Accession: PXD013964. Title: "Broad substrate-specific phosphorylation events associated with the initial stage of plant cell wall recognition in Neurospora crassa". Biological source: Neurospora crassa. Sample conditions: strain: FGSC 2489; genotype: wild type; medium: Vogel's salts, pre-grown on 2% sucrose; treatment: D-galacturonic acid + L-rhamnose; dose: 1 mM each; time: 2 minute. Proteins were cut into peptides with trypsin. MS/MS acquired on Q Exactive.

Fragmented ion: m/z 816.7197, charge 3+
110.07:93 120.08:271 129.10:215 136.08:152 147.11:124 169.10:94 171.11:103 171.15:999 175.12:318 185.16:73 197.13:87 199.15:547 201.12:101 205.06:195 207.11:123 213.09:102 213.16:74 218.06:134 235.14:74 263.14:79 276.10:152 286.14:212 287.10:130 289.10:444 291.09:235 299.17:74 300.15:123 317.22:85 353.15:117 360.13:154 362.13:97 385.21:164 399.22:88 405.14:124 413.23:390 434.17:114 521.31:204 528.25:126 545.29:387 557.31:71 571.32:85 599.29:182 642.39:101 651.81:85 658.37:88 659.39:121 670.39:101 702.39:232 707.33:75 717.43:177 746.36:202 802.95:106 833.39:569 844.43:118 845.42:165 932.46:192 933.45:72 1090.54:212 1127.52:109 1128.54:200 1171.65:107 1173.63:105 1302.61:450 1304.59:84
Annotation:
m/z 110.07: immonium H
m/z 120.08: immonium F
m/z 171.11: internal VA
m/z 171.15: a2
m/z 175.12: y1
m/z 199.15: b2
m/z 201.12: internal LS
m/z 207.11: y3^2
m/z 213.09: internal PD
m/z 286.14: internal VAD
m/z 287.10: internal GND
m/z 300.15: y5^2
m/z 385.21: b4
m/z 399.22: internal VADL
m/z 413.23: y3
m/z 434.17: internal FGND
m/z 528.25: y4
m/z 599.29: y5
m/z 651.81: y12^2
m/z 707.33: y13-NH3^2
m/z 746.36: y6
m/z 833.39: y7
m/z 932.46: y8
m/z 1090.54: y10
m/z 1128.54: b11-H2O
m/z 1302.61: y12
Peptide: VVADLSFGNDQPDGTVSFADTHR (confidence 99%)
Modifications: none | Formula: C105H158N30O38 | Theoretical neutral mass: 2447.1353 Da | Backbone bonds with an ion: 11 of 22 | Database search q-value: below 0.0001 | Protein: D-xylose 1-dehydrogenase (NADP(+), D-xylono-1,5-lactone-forming) (NCU01704, Q1K5G9) | Residues whose order the peaks leave open: A3-D4, L5-Q11, P12-D13, G14-T15, T21-H22